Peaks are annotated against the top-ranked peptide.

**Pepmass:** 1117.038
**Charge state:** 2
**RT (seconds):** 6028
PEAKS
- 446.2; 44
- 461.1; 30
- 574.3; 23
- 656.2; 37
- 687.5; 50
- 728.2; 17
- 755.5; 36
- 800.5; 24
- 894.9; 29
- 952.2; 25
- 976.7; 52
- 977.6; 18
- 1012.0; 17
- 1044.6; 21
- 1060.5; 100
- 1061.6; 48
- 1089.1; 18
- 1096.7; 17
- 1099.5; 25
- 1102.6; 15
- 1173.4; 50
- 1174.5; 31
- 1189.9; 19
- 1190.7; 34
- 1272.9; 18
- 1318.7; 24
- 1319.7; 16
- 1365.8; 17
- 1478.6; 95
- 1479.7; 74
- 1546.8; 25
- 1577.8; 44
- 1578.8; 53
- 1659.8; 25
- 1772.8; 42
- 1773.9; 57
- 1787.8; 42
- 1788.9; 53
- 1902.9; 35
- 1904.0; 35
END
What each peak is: 461.1 is y4; 574.3 is y5 +I; 687.5 is y6 +L; 800.5 is y7 +L; 1060.5 is y9 +PY; 1189.9 is y10 +E; 1318.7 is y11 +E; 1478.6 is y12 +C[+57.0215]; 1577.8 is y13 +V; 1787.8 is y15 +PI; 894.9 is y15 2+; 1902.9 is y16 +D; 952.2 is y16 2+; 446.2 is b3 +[+57.0215]-C[+57.0215]ID; 656.2 is b5 +PI; 755.5 is b6 +V; 1044.6 is b8 +C[+57.0215]E; 1173.4 is b9 +E; 1546.8 is b12 +PYL; 1659.8 is b13 +L; 1772.8 is b14 +I; 1061.6 is y9 isotope; 1174.5 is b9 isotope; 1319.7 is y11 isotope; 1479.7 is y12 isotope; 1578.8 is y13 isotope; 1773.9 is b14 isotope; 1788.9 is y15 isotope; 1904.0 is y16 isotope
Top hit: [+57.0215]-C[+57.0215]IDPIVC[+57.0215]EEPYLLIGDNR
Estimated probability: 75%
Measured neutral mass: 2232.061 Da

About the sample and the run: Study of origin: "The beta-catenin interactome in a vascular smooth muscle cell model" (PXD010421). The sample is from Rattus norvegicus. Experimental condition: strain: A10 (ATCC CRL-1476); material: aortic vascular smooth muscle cells; medium: high glucose DMEM with 10% fetal bovine serum; treatment: rabbit serum control pull-down; extract: immunoprecipitate eluate. Enzyme: trypsin. The fragmentation method was CID, and the measurements were made on LTQ Orbitrap Elite. MS2 resolution: low (0.5 m/z tolerance).